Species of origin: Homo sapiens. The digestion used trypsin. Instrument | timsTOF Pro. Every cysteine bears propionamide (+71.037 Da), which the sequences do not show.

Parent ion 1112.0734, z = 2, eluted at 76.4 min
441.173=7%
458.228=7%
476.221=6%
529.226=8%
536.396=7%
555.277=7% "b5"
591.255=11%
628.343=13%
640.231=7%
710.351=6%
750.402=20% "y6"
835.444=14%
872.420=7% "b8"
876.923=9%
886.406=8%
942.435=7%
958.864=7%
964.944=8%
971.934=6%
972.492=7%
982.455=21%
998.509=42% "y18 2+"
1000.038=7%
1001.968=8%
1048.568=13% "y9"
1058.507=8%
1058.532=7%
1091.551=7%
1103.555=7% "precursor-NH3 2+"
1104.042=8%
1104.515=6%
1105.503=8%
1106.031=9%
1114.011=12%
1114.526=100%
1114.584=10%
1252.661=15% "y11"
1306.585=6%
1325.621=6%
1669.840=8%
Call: INPETPGYVGFANLPNQVHR [90%]
Modifications: none; Formula: C100H151N29O29; Precursor error: +4.0 ppm; Bond coverage: 6 of 19; Organism: Homo sapiens; Observed mass: 2222.132 Da; Residues whose order the peaks leave open: I1-N2, P3-T5, P6-Y8, G10-F11, A12-L14, P15-R20